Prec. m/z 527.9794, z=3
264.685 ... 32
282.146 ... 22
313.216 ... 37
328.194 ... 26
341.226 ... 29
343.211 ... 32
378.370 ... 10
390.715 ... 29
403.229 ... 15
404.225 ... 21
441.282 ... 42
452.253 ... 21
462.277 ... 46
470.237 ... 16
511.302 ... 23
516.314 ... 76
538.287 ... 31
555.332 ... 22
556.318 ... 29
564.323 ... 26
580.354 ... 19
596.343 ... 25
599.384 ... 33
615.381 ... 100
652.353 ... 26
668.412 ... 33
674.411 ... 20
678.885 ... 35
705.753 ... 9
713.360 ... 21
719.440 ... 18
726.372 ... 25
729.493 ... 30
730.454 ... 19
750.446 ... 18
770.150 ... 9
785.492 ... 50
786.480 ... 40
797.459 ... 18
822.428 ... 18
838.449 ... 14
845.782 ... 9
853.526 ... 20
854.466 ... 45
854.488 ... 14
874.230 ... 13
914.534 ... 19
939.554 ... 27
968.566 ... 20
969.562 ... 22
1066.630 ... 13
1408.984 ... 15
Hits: {"LKAQNIEGIVLDLR": "99%"}
Modified residues: none; Mass error: -5.4 ppm; Intensity explained: 33%; Cleavages seen: 8 of 13; Order not shown by the fragments: L1-Q4, D12-R14
Peaks accounted for: 390.715 b7-NH3++ | 403.229 y3 | 441.282 b4 | 516.314 y4 | 555.332 b5 | 615.381 y5 | 668.412 b6 | 785.492 y7 | 797.459 b7 | 854.466 b8 | 914.534 y8 | 1066.630 b10

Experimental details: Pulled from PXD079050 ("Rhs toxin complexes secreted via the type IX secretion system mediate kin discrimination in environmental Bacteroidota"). Source organism: Chryseobacterium nematophagum. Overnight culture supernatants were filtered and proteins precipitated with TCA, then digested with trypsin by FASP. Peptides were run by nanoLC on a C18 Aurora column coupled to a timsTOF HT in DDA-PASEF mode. Conditions of this sample: material: culture supernatant (secreted proteins); genotype: wild type; time: overnight culture; extract: TCA precipitation. The proteins were cleaved with trypsin. Run on timsTOF HT.